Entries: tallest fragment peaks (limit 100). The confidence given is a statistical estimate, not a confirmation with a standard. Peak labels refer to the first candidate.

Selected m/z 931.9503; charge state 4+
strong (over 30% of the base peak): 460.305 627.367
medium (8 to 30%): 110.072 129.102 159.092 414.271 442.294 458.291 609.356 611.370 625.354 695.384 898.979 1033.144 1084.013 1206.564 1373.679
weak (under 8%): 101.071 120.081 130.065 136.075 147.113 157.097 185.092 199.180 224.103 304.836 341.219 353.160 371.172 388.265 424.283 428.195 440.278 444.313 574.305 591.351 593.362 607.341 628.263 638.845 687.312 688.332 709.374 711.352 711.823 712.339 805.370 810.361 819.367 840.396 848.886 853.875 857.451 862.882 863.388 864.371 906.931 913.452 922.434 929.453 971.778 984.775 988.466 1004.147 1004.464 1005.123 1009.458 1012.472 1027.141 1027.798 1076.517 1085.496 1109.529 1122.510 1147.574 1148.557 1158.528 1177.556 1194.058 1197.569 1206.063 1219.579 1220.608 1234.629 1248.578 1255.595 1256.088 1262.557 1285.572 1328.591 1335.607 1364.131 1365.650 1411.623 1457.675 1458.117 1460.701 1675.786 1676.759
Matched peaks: 1033.144 y28+++, 414.271 y4, 1373.679 y12, 110.072 immonium H, 129.102 y1-H2O, 1206.564 y22++ iso1, 159.092 immonium W, 1460.701 y13, 574.305 y5, 1076.517 y9, 1675.786 y15, 971.778 y26+++, 1206.063 y22++, 1364.131 y25++, 147.113 y1, 906.931 y16++, 136.075 immonium Y, 1256.088 y23++ iso1, 1177.556 y21++, 1004.147 y27+++, 1147.574 y10, 711.352 y6, 101.071 immonium Q, 428.195 internal SPWG, 929.453 y8, 1255.595 y23++, 1197.569 b11-H2O, 988.466 y17++, 371.172 internal SPW, 1335.607 y24++, 120.081 immonium F, 353.160 internal SPW-H2O
Suggested sequence: GSLTIRSPWGC(+57.02)VGHGALYHSQSPEAFFAHC(+57.02)PGIK - 0.99
Molecular formula: C167H246N48O46S2
Monoisotopic mass: 3723.7827 Da
Precursor error: -2.9 ppm
Intensity explained: 30%
Taxon: Homo sapiens
Neutral mass: 3723.772 Da

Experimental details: Biological source: Homo sapiens. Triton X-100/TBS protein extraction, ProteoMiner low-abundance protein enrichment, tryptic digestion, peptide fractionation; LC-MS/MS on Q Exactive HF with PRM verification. The sample: material: liver tissue; method: LC-MS/MS, Q Exactive HF. Which fragmentation method? HCD.